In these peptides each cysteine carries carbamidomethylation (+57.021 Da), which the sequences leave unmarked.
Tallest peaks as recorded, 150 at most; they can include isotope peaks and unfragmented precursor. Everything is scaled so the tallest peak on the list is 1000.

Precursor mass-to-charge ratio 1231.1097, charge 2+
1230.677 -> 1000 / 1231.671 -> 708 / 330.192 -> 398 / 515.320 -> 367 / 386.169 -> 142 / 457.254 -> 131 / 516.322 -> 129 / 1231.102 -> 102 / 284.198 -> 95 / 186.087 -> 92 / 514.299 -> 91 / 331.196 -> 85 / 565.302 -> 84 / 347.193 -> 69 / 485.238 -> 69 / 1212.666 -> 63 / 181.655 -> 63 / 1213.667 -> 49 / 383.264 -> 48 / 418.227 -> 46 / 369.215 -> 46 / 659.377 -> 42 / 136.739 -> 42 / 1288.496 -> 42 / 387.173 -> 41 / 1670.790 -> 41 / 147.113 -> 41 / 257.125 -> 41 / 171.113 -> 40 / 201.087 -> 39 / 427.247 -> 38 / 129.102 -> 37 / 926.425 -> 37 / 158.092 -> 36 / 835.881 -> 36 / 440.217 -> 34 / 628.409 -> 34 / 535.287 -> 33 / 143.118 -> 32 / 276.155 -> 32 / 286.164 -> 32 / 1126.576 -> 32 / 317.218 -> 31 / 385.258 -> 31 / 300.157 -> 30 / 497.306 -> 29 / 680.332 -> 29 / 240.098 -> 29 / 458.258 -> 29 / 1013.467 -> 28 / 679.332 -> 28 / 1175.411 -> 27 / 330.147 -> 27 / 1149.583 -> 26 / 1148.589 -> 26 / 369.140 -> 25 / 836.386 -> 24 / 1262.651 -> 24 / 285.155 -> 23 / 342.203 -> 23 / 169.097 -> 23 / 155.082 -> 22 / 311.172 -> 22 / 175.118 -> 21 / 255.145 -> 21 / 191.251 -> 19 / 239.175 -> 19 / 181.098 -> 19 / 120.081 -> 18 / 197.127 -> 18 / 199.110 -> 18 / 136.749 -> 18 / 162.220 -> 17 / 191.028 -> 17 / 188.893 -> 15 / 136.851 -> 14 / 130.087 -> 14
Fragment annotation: 120.081 is immonium F; 129.102 is y1-18; 130.087 is y1-17; 143.118 is a2; 147.113 is y1; 171.113 is b2; 276.155 is y2; 284.198 is b3; 347.193 is y3; 383.264 is b4; 418.227 is y4; 565.302 is y5; 835.881 is b15^2+; 836.386 is b15^2+ 13C; 1126.576 is b10; 1231.102 is p^2+
Best candidate: AVIVIDDEDRENEGDLIFAAEK
ID confidence: 90%
Alternative assignments: n/a
Mods: none; Formula: C106H169N27O40; Calculated mass: 2460.2020 Da; Intensity explained: 14%; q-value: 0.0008; Protein match: Riboflavin biosynthesis protein RibBA (ribBA, P9WHF1); Protein positions: 19-40; Species: Mycobacterium tuberculosis; Observed mass: 2460.205 Da; Order taken from the database: A1-V2, I5-R10, E11-D15

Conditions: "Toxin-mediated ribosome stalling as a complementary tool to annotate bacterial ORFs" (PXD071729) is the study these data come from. The sample material stems from Mycobacterium tuberculosis H37Rv. Proteolytic enzyme: trypsin. Data acquired on Orbitrap Eclipse.